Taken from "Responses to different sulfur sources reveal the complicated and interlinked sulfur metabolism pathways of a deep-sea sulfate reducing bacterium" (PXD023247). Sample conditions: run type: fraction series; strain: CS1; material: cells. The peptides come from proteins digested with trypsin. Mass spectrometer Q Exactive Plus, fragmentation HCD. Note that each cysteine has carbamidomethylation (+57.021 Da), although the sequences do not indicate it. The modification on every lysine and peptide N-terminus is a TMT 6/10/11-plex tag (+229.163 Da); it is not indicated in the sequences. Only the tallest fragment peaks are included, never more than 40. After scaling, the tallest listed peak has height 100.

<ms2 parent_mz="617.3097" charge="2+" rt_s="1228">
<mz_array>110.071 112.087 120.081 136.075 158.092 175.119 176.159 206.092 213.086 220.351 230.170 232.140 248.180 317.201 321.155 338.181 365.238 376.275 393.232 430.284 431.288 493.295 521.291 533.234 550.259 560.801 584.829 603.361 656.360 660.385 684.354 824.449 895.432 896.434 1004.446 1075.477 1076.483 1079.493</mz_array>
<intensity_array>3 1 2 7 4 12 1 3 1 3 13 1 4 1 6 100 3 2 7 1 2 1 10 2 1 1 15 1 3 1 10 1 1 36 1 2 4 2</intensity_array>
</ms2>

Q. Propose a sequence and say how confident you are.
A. YQYPDYR
Match probability: 95%

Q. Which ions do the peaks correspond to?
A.
- immonium R-NH3, 112.087
- immonium Y, 136.075
- y1-NH3, 158.092
- y1, 175.119
- internal-PD, 213.086
- tag ion, 230.170
- y2-NH3, 321.155
- y2, 338.181
- a1, 365.238
- b1, 393.232
- a2, 493.295
- b2, 521.291
- y4-NH3, 533.234
- y4, 550.259
- a3, 656.360
- b3, 684.354
- b5, 896.434

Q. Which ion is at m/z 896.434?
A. At m/z 896.434: b5, corresponding to the first 5 residues (YQYPD), charge 1+.

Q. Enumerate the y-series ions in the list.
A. y1, y2 and y4.

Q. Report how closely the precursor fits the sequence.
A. The deviation from the calculated m/z of 617.3087 is +1.6 ppm.

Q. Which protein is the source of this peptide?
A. Beta sliding clamp (DQK91_03980, A0A6P1ZNG6), residues 247 to 253.